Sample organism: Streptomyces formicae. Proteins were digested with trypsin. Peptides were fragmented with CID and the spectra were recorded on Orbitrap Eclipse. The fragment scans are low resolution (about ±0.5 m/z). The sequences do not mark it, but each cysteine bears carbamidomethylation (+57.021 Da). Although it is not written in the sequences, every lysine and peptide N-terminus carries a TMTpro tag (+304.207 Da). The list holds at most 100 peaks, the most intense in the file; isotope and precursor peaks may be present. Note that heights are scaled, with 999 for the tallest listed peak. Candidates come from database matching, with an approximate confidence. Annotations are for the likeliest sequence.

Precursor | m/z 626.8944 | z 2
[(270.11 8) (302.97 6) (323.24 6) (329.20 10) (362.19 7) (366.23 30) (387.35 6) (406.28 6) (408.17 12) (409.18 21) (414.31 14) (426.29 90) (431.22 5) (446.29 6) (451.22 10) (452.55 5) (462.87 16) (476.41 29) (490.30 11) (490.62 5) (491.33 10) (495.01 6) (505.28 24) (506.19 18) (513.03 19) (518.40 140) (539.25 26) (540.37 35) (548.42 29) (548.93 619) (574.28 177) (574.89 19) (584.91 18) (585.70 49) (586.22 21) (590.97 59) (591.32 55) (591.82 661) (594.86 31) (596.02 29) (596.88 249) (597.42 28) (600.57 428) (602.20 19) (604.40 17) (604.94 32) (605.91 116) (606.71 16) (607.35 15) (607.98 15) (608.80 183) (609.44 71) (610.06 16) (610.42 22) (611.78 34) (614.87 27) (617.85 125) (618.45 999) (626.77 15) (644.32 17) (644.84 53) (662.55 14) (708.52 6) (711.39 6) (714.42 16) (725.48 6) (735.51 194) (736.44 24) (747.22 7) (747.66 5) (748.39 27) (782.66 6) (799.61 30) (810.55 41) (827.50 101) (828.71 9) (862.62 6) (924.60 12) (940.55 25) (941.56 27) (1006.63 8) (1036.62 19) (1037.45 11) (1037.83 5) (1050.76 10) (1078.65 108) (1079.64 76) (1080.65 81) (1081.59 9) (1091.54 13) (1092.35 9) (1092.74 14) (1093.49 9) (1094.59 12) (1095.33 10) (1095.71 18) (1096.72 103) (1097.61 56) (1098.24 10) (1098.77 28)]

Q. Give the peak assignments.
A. 426.29 [y4] | 735.51 [y7] | 518.40 [b2] | 827.50 [b5] | 1078.65 [b8] | 409.18 [y4-NH3] | 597.42 [b3-H2O] | 810.55 [b5-NH3] | 799.61 [a5] | 617.85 [precursor-H2O²⁺] | 736.44 [y7+i] | 1079.64 [b8+i]

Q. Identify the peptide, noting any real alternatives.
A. GRPVLPPGR (99%)

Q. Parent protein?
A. Xylose isomerase-like TIM barrel domain-containing protein (KY5_6940, A0A291QK58), residues 57 to 65 (not unique: other genes encoding it, 1).